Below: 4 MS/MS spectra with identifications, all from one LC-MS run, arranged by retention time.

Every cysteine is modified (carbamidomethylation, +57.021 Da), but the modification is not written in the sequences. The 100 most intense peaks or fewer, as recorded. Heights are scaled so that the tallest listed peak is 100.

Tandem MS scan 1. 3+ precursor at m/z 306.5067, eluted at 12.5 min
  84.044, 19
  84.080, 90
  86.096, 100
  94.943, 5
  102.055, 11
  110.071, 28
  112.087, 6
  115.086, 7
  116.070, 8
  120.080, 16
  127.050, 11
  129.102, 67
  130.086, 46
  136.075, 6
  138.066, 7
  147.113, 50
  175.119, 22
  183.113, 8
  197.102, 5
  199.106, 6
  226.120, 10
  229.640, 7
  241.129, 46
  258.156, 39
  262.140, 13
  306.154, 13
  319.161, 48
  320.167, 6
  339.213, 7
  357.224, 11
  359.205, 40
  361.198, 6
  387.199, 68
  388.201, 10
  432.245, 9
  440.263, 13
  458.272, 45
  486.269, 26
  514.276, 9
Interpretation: TREVLGDK
Confidence: 99%
Could also be: nothing close
Mods: none | Backbone bonds with an ion: 6 of 7 | Observed mass: 916.498 Da | Stretches of unproven order: T1-R2
Peak labels: imm L/I at 86.10, imm K-NH3 at 84.08, b3+ at 387.20, y1-H2O+ at 129.10, y1+ at 147.11, y3+ at 319.16, b2-NH3+ at 241.13, y1-NH3+ at 130.09, a4+ at 458.27, a3+ at 359.21, b2+ at 258.16, b4+ at 486.27, imm E-H2O at 84.04, y2+ at 262.14, imm E at 102.06, b3+ M+1 at 388.20, y4+ at 432.25, imm R-NH3 at 112.09, y3+ M+1 at 320.17

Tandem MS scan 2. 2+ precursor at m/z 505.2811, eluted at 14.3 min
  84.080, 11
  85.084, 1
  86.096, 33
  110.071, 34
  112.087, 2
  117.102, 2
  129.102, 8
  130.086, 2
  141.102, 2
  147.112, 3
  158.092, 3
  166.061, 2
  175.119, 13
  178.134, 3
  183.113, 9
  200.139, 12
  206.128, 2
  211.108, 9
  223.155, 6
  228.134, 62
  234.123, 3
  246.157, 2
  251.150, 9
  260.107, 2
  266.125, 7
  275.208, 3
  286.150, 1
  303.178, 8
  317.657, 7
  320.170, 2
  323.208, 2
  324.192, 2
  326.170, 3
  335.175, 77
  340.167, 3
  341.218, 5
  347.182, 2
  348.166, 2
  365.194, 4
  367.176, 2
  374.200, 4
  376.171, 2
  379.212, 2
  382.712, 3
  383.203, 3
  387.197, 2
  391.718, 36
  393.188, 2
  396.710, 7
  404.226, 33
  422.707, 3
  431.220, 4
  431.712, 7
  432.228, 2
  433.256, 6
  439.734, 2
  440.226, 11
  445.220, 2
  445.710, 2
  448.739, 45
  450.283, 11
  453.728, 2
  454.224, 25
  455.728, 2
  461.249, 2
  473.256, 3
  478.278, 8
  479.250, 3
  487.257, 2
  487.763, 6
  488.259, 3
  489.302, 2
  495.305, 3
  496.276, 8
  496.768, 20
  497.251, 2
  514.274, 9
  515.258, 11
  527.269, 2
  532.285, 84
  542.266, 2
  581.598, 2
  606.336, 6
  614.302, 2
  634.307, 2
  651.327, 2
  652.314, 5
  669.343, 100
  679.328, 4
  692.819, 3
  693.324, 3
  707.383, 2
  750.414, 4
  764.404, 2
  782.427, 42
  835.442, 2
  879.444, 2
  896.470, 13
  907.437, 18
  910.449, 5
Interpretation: LNLHQTGAR
Confidence: 99%
Could also be: nothing close
Mods: none | Backbone bonds with an ion: 8 of 8 | Observed mass: 1008.548 Da | Stretches of unproven order: none
Peak labels: y6+ at 669.34, y5+ at 532.29, y6++ at 335.18, b2+ at 228.13, y8++ at 448.74, y7+ at 782.43, y7++ at 391.72, imm H at 110.07, y4+ at 404.23, imm L/I at 86.10, precursor-NH3++ at 496.77, y1+ at 175.12, y8+ at 896.47, a2+ at 200.14, a4+ at 450.28, y8-NH3++ at 440.23, y5-NH3+ at 515.26, y5-H2O+ at 514.27, int LH at 251.15, b2-NH3+ at 211.11, b4+ at 478.28, y3+ at 303.18, precursor-H2O++ at 496.28, int HQ at 266.13, b5+ at 606.34, int LH-CO at 223.16, b3+ at 341.22, y6-NH3+ at 652.31, int NLH at 365.19, y1-NH3+ at 158.09, y6-H2O++ at 326.17, y7-NH3++ at 383.20, b3-NH3+ at 324.19, y6-H2O+ at 651.33, int LHQ at 379.21, b7+ at 764.40, b6+ at 707.38, y8-H2O++ at 439.73, y8-NH3+ at 879.44, b3-H2O+ at 323.21, b8+ at 835.44, imm R-NH3 at 112.09, y4-NH3+ at 387.20, y2+ at 246.16, b4-NH3+ at 461.25, y3-NH3+ at 286.15

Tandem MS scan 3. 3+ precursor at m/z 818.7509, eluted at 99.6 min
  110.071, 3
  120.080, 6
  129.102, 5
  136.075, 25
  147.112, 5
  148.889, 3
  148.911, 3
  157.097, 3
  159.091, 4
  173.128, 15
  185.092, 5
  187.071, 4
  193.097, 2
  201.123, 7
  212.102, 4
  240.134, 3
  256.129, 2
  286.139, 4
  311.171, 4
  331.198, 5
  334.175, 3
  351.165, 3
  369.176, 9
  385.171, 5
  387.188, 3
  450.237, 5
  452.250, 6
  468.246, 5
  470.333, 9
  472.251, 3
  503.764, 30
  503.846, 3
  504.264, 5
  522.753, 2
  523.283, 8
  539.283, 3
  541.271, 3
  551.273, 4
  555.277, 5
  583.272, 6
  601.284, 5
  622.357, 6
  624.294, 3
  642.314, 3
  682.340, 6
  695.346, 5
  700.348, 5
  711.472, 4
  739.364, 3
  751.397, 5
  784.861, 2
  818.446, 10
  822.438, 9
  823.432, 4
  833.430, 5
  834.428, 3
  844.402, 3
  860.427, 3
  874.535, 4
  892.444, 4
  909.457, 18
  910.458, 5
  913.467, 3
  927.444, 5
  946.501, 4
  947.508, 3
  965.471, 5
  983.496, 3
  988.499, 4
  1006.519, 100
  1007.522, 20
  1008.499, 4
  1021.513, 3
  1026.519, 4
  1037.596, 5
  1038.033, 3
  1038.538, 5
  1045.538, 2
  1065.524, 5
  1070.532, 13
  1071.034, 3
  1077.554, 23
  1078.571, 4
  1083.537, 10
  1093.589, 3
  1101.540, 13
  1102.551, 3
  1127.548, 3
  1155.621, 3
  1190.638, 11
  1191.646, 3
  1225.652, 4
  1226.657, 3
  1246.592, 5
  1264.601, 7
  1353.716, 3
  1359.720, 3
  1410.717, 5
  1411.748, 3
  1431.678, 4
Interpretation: EGVTVDVGSTVGYLAPSAEVASAFK
Confidence: 99%
Could also be: nothing close
Mods: none | Backbone bonds with an ion: 18 of 24 | Observed mass: 2453.231 Da | Stretches of unproven order: E1-G2, V5-D6, G8-S9, T10-V11, S22-F24
Peak labels: y10+ at 1006.52, y10++ at 503.76, imm Y at 136.08, y11+ at 1077.55, y10+ M+1 at 1007.52, y9+ at 909.46, int VT-CO at 173.13, b12+ at 1101.54, y12+ at 1190.64, b12-H2O+ at 1083.54, b4-H2O+ at 369.18, y8+ at 822.44, y5+ at 523.28, int VT at 201.12, b13+ at 1264.60, y4+ at 452.25, imm F at 120.08, y6+ at 622.36, b6-H2O+ at 583.27, b7-H2O+ at 682.34, y10++ M+1 at 504.26, y9+ M+1 at 910.46, y1-H2O+ at 129.10, b5-H2O+ at 468.25, b6+ at 601.28, y1+ at 147.11, y7+ at 751.40, b13-H2O+ at 1246.59, b10-H2O+ at 927.44, y14+ at 1410.72, int PSAEVA at 555.28, b7+ at 700.35, int PSAE at 385.17, int PS at 185.09, b11-H2O+ at 1026.52, b3+ at 286.14, b2+ at 187.07, y10-H2O+ at 988.50, y9-NH3+ at 892.44, b8-H2O+ at 739.36, y11++ at 539.28, y13+ at 1353.72, b12+ M+1 at 1102.55, b9+ at 844.40, b4+ at 387.19, y12+ M+1 at 1191.65, int GV at 157.10, int GYL at 334.18, int APS at 256.13

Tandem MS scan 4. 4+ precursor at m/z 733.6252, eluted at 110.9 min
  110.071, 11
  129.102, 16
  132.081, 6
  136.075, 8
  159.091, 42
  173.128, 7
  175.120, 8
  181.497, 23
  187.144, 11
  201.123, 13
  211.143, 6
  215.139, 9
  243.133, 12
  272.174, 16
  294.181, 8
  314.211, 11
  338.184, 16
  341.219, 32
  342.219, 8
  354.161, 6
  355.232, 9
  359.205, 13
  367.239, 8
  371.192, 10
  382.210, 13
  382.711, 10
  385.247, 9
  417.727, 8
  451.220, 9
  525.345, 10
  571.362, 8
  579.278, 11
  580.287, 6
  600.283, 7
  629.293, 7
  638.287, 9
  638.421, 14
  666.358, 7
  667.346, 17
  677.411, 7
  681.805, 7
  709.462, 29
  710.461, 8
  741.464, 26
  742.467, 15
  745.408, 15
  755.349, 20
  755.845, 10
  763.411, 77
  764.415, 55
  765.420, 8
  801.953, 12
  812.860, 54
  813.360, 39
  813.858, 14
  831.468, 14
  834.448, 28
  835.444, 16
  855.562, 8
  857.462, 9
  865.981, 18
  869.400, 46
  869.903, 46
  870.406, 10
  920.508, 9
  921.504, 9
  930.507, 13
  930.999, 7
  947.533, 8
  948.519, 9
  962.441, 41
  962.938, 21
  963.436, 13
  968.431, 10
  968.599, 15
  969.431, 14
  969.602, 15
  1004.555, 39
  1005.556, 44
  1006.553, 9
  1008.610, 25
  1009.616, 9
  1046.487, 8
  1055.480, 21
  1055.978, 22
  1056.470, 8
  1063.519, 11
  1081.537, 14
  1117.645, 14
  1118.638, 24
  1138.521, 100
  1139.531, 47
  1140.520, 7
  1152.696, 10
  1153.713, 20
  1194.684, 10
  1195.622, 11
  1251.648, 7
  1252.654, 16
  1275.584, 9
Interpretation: KLPSVLALGEWLDFSHPCVDSIEYR
Confidence: 99%
Could also be: nothing close
Mods: only the fixed ones | Backbone bonds with an ion: 14 of 24 | Observed mass: 2930.472 Da | Stretches of unproven order: K1-V5, G9-E10, P17-D20, S21-E23
Peak labels: y9+ at 1138.52, y13++ at 812.86, y9+ M+1 at 1139.53, y14++ at 869.40, y14++ M+1 at 869.90, imm W at 159.09, y15++ at 962.44, y13++ M+1 at 813.36, b7+ at 709.46, b10+ at 1008.61, y17++ M+1 at 1055.98, y15++ M+1 at 962.94, y17++ at 1055.48, y12++ at 755.35, y5+ at 667.35, y2+ at 338.18, y13++ M+2 at 813.86, b6+ at 638.42, y15++ M+2 at 963.44, imm H at 110.07, y14++ M+2 at 870.41, b5+ at 525.35, y12++ M+1 at 755.85, int ALGE at 371.19, b11+ at 1194.68, b7++ at 355.23, y10++ at 638.29, y10+ at 1275.58, b10+ M+1 at 1009.62, y1+ at 175.12, y17-H2O++ at 1046.49, b7+ M+1 at 710.46, imm Y at 136.08, y10-H2O++ at 629.29, y11++ at 681.81
Further peaks fit a co-eluting peptide: EPLEQIEEILGLAPSTHPPK (3+), giving y3+ at 341.22, y6+ at 666.36, y7+ at 763.41, y8+ at 834.45, y9+ at 947.53, y10+ at 1004.56, b9+ at 1081.54, y11+ at 1117.65, b11+ at 1251.65

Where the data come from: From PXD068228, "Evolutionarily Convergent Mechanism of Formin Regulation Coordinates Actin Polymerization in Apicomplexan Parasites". Species: Toxoplasma gondii ME49. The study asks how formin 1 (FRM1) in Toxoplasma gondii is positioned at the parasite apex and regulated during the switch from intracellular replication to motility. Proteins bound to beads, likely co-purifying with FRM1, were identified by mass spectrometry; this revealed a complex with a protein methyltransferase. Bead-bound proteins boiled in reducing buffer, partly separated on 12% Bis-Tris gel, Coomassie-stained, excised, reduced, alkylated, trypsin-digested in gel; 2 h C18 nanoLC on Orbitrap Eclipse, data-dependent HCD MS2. Conditions of this sample: strain: ME49; extract: in-gel tryptic digest. Digestion was done with trypsin. Instrument | Orbitrap Eclipse.